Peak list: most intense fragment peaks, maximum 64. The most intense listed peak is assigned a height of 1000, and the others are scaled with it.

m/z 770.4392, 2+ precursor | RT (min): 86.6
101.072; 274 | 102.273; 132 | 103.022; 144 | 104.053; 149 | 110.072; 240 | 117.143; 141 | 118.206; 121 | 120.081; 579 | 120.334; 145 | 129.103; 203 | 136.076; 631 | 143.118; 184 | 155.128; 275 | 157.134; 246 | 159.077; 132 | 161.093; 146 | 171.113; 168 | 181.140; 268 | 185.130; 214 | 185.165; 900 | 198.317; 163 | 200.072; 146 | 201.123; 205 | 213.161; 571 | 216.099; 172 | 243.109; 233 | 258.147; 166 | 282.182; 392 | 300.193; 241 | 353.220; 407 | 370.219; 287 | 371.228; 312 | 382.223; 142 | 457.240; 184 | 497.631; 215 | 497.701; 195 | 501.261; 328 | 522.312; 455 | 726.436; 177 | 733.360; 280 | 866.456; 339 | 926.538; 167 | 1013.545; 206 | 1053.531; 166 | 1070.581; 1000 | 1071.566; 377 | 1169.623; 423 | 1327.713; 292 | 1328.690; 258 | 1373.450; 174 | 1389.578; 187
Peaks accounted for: 155.13 -> y1; 370.22 -> y3; 501.26 -> y4; 1070.58 -> y10; 1327.71 -> y13; 213.16 -> b2; 300.19 -> b3; 371.23 -> b4; 926.54 -> b10; 282.18 -> b3-H2O; 353.22 -> b4-H2O; 185.17 -> a2; 143.12 -> internal AV-CO; 159.08 -> internal SA; 171.11 -> internal AV; 201.12 -> internal LS; 216.10 -> internal SQ; 258.15 -> internal SAV; 101.07 -> imm(Q); 104.05 -> imm(M)
Assignment: VLSAVGSAQLLMSQK[+8.0142]
How sure: very high, 99%
Alternative assignments: none in contention
Mods: a heavy SILAC label on K15
Molecular formula: C60[13C]6H118N16[15N]2O21S
Theoretical neutral mass: 1538.8582 Da
Precursor mass error: +3.7 ppm
Matched intensity: 47%
Neutral mass: 1538.864 Da

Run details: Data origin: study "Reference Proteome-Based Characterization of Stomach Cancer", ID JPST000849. Species sampled: Homo sapiens. Conditions of this sample: strain: SNU-1; material: cells; health: stomach cancer; fraction: fraction 7. The digesting enzyme was trypsin. Note that the data were acquired on Q Exactive with HCD fragmentation.